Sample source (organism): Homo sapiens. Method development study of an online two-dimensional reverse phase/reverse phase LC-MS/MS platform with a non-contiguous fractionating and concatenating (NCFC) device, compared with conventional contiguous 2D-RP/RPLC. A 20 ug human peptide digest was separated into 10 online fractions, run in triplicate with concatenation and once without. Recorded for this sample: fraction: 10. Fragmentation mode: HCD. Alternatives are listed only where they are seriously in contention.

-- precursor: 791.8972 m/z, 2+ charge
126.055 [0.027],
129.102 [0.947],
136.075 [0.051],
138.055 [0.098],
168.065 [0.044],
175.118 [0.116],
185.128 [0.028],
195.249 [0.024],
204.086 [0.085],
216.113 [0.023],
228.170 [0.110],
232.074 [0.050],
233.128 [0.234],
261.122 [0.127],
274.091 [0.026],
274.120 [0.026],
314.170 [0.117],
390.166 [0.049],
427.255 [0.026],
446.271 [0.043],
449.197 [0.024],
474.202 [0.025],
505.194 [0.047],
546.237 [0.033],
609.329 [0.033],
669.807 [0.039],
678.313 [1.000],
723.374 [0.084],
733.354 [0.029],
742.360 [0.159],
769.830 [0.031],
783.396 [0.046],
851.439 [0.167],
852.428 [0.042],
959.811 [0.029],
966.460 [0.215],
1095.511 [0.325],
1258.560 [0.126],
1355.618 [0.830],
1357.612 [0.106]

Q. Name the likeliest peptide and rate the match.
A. VKPYEDQNYSALR
Est. probability: 99%

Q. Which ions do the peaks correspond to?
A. {"136.075": "imm. Y", "175.118": "y1", "185.128": "internal AL", "228.170": "b2", "233.128": "internal PY-CO", "261.122": "internal PY", "390.166": "internal PYE", "446.271": "y4", "505.194": "internal PYED", "609.329": "y5", "678.313": "y11++", "723.374": "y6", "733.354": "y12-H2O++", "742.360": "y12++", "851.439": "y7", "966.460": "y8", "1095.511": "y9", "1258.560": "y10", "1355.618": "y11"}